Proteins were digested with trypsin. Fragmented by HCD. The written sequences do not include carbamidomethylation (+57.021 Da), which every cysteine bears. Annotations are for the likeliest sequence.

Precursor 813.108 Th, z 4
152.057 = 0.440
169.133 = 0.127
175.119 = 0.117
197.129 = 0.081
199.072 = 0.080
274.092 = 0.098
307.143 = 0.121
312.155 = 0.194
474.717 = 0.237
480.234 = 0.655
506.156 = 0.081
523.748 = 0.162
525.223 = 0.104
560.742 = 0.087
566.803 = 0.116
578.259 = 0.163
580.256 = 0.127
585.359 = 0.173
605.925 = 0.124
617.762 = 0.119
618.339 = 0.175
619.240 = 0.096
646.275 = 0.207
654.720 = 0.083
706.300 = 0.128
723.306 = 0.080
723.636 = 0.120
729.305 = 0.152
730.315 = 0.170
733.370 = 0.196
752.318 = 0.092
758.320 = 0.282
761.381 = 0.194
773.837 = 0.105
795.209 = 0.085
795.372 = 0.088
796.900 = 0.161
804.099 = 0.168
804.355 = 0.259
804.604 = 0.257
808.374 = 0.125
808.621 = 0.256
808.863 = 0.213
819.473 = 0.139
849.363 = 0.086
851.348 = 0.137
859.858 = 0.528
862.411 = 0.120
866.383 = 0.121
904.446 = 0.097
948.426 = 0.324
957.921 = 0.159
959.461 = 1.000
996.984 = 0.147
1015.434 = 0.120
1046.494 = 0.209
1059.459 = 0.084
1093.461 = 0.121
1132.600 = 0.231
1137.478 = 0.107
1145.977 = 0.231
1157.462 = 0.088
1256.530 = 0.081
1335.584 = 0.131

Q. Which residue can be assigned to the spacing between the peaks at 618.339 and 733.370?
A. They sit 115.031 apart, and that matches aspartate (D) (residue mass 115.027).

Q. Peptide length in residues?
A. Residue count: 33.

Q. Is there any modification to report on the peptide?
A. No, none to report.

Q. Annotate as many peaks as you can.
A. 175.119 -> y1 | 618.339 -> y5 | 733.370 -> y6 | 862.411 -> y7 | 959.461 -> y8 | 480.234 -> y8^2+ | 1046.494 -> y9 | 523.748 -> y9^2+ | 1335.584 -> y12 | 580.256 -> b6 | 849.363 -> b9 | 525.223 -> b11^2+ | 560.742 -> b12^2+ | 617.762 -> b13^2+ | 646.275 -> b14^2+ | 730.315 -> b16^2+ | 773.837 -> b17^2+ | 859.858 -> b19^2+ | 605.925 -> b20^3+ | 957.921 -> b21^2+ | 1015.434 -> b22^2+ | 706.300 -> b23^3+ | 1145.977 -> b25^2+ | 851.348 -> b19-NH3^2+ | 1093.461 -> b24-H2O^2+ | 1137.478 -> b25-NH3^2+ | 169.133 -> internal PV-CO | 197.129 -> internal PV | 312.155 -> internal DPV

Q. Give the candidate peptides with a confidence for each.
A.
- GDGGRHPGDEAANGPASGDPVDSSSPEDACIVR - very strong